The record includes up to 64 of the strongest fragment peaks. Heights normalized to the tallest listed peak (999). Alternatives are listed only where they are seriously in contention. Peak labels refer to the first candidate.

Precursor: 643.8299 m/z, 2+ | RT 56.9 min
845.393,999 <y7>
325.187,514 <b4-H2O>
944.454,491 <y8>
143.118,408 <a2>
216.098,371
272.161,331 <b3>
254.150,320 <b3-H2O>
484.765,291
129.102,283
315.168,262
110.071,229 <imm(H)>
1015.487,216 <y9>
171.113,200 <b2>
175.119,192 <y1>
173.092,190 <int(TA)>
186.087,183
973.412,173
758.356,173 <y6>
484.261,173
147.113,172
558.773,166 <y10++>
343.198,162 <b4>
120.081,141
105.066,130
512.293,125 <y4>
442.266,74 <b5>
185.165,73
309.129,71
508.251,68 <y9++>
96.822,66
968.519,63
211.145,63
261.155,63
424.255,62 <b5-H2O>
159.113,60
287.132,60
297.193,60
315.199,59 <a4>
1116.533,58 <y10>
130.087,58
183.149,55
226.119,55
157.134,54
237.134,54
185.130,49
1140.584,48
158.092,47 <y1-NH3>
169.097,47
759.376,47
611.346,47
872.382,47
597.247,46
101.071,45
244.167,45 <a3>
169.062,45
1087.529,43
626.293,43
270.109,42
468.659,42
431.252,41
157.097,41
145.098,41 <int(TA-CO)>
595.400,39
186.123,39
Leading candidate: GLTAVSDMSHIR
Posterior probability: 99%
Modifications: none
Elemental formula: C53H91N17O18S
Calculated mass: 1285.6449 Da
Error: +0.3 ppm
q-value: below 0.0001
Measured neutral mass: 1285.645 Da
Residues the ladder does not order: G1-L2, D7-M8, S9-I11

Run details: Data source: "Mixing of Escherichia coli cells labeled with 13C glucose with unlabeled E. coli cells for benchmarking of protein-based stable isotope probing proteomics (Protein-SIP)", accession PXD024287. In terms of species, the sample is from Escherichia coli. Sample details: strain: K-12; material: cell pellet; medium: M9 minimal medium with glucose. The digesting enzyme was trypsin. Acquired on Q Exactive Plus with HCD.